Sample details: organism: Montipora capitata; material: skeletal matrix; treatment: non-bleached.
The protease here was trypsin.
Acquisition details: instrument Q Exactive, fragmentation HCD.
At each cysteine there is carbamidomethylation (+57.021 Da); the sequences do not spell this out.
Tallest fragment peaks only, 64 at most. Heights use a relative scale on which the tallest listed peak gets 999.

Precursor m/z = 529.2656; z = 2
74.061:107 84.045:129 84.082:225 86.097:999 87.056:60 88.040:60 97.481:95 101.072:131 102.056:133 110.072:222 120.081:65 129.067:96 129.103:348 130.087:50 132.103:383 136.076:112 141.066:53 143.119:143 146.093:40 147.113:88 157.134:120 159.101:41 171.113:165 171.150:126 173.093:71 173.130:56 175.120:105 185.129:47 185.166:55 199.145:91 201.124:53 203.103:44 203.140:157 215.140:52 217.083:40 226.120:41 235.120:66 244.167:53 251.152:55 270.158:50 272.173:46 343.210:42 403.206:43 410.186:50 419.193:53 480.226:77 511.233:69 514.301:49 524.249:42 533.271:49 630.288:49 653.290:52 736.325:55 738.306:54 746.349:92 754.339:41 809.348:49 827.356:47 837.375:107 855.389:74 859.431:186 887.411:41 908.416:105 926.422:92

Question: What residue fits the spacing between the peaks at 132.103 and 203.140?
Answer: The gap equals 71.037 and corresponds to alanine (A), which has a residue mass of 71.037.

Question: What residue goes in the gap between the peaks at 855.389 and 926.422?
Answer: Observed difference: 71.033. Matching residue: alanine (A). Residue mass: 71.037.

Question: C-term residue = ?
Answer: Leucine or isoleucine (L/I).

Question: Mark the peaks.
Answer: 74.061 = imm. T; 84.045 = imm. E-H2O; 86.097 = imm. L/I; 88.040 = imm. D; 102.056 = imm. E; 110.072 = imm. H; 132.103 = y1; 143.119 = a2; 171.113 = b2; 173.093 = TA internal; 185.129 = y2-H2O; 203.103 = TT internal; 203.140 = y2; 217.083 = DT internal; 419.193 = b8-H2O++; 524.249 = b5; 653.290 = b6; 736.325 = b7-H2O; 754.339 = b7; 837.375 = b8-H2O; 855.389 = b8; 887.411 = y8; 908.416 = b9-H2O; 926.422 = b9

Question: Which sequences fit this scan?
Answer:
- VADTHETTAI (prob. 99%)

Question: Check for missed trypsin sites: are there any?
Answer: No missed cleavages.

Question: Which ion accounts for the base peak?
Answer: m/z 86.097, ion imm. L/I, the immonium ion of leucine or isoleucine.

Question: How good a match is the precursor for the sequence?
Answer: theoretical_mz=529.2617; error=+7.5 ppm.